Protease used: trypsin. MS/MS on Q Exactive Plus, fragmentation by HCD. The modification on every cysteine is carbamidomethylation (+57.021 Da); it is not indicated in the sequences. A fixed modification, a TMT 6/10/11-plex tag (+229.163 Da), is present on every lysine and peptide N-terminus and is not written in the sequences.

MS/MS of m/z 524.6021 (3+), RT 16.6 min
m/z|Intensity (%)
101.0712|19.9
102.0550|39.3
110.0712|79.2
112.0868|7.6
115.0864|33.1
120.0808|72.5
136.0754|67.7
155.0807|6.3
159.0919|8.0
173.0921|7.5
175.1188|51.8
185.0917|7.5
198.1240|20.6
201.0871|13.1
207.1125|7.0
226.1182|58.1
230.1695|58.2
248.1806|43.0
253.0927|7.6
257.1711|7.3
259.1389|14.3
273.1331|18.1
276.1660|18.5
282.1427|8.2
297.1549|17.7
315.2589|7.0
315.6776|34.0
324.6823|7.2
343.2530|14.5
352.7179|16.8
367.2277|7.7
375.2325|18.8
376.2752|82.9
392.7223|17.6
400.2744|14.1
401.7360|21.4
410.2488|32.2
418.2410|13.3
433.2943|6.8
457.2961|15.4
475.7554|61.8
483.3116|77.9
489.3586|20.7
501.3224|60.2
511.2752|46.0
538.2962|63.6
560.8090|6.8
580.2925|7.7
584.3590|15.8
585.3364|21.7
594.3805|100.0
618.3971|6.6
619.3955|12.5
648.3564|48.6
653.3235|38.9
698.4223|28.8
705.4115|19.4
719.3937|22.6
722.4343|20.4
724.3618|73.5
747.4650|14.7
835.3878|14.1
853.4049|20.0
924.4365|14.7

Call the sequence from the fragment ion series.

Precursor (3+) at m/z 524.6021: neutral mass 1570.784 Da.

The y ladder begins at 19.018 (water plus a proton) and is read from the C-terminus:
y1 175.1188: +156.1010 = R
y2 276.1660: +101.0472 = T
y3 375.2325: +99.0665 = V
y4 538.2962: +163.0637 = Y
y5 653.3235: +115.0273 = D
y6 724.3618: +71.0383 = A
y7 853.4049: +129.0431 = E
y8 924.4365: +71.0316 = A
The whole peptide (MH+) lies 647.36 above the last y ion, matching a gap (residues unknown)

b series (read from the N-terminus; start 1.007, a proton):
b1 343.2530: +342.2457 = L/I with the terminal +229.16
b2 400.2744: +57.0214 = G
b3 501.3224: +101.0480 = T
b4 648.3564: +147.0340 = M(+15.99)
b5 719.3937: +71.0373 = A

LGTM[+15.9949]AEADYVTR, calculated mass 1570.786 Da, is the peptide that was matched. Caveat: nothing in these steps tells L from I.

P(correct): 0.99
Assigned peaks:
102.0550,imm. E
112.0868,imm. R-NH3
136.0754,imm. Y
175.1188,y1
230.1695,cleaved tag
259.1389,y2-NH3
276.1660,y2
315.2589,a1
343.2530,b1
375.2325,y3
400.2744,b2
483.3116,b3-H2O
501.3224,b3
538.2962,y4
584.3590,b4-CH4SO
648.3564,b4
653.3235,y5
719.3937,b5
724.3618,y6
835.3878,y7-H2O
853.4049,y7
924.4365,y8